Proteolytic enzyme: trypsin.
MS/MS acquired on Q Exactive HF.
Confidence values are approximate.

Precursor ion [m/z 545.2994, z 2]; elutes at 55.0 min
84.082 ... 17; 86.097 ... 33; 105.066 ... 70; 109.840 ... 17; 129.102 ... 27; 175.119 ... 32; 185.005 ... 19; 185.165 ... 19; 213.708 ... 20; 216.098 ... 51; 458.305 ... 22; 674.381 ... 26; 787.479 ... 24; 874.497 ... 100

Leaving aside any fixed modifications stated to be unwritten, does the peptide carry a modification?
No, there is none to report.

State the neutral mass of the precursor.
Take the m/z, subtract 1.00728, multiply what remains by 2, and you get 1088.584 Da.

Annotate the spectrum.
175.119 = y1 +R, 458.305 = y4 +LAV, 674.381 = y6 +TD, 874.497 = y8 +SL, 216.098 = b2 +SQ, 86.097 = immonium L/I

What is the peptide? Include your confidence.
SQSLTDLAVR
Match confidence: confident
Other candidates: none found